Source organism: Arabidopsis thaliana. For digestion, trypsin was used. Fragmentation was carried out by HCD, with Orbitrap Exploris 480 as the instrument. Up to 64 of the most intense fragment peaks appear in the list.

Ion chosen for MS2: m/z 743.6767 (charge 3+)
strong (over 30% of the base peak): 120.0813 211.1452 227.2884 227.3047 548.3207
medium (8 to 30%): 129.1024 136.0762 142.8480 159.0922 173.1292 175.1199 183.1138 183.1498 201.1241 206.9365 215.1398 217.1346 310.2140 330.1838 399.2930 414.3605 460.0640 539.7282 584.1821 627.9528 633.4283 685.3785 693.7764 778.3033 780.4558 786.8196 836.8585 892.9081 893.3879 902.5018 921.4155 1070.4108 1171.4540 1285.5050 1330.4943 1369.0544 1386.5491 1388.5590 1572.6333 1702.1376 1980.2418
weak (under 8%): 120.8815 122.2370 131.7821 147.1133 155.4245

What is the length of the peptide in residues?
Its length is 18 residues.

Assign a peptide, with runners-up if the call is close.
VTFPLVWTNTC(+45.99)C(+45.99)SHPLYR (0.99)

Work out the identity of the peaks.
175.12 = y1; 548.32 = y4; 685.38 = y5; 921.42 = y7; 1070.41 = y8; 1171.45 = y9; 1285.51 = y10; 1386.55 = y11; 693.78 = y11++; 1572.63 = y12; 786.82 = y12++; 892.91 = y14++; 627.95 = y15+++; 201.12 = b2; 778.30 = y12-NH3++; 183.11 = b2-H2O; 330.18 = b3-H2O; 173.13 = a2; 183.15 = internal PL-CO; 211.15 = internal PL; 310.21 = internal PLV; 120.08 = F immonium; 136.08 = Y immonium; 159.09 = W immonium